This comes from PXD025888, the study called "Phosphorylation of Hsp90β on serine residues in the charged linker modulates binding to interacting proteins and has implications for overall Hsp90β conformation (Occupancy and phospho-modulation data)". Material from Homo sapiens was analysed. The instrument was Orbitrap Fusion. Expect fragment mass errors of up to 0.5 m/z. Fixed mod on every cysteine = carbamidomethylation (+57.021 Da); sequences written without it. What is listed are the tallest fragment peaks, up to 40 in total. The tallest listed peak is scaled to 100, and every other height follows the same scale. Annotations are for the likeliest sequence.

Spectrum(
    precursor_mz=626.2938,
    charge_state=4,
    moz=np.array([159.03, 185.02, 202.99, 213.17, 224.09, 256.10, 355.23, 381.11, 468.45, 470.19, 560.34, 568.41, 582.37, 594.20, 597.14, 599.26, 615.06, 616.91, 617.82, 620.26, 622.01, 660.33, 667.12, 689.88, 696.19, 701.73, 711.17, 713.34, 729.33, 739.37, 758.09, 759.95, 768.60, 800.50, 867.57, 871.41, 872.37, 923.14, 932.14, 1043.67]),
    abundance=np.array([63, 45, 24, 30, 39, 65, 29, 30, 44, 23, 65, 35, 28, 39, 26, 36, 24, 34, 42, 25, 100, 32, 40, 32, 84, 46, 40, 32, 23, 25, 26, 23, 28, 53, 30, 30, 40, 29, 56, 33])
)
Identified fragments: 696.19 (y18+++) | 256.10 (y2) | 932.14 (y16++) | 800.50 (y7) | 701.73 (y12++) | 468.45 (y12+++) | 667.12 (y17+++) | 599.26 (y5) | 568.41 (b15+++) | 1043.67 (y18++) | 713.34 (y6) | 867.57 (y15++) | 871.41 (y8) | 923.14 (y16-H2O++) | 355.23 (y3) | 582.37 (y5-NH3) | 758.09 (y20+++) | 739.37 (b13-H2O++) | 202.99 (a2) | 470.19 (y4) | 729.33 (y19+++)
Proposed sequence: ETSVSK[+8.0142]EDTDHEEK[+8.0142]ASNEDVTK[+8.0142] 0.99
Modified residues: a heavy SILAC label on K6, a heavy SILAC label on K14 and a heavy SILAC label on K22
Elemental formula: C81[13C]18H160N22[15N]6O46
Calculated monoisotopic mass: 2501.1467 Da
Mass error: -0.3 ppm
Share of listed intensity explained: 51%
Cleavages seen: 14 of 21
From protein: PC4 and SFRS1-interacting protein (PSIP1, O75475)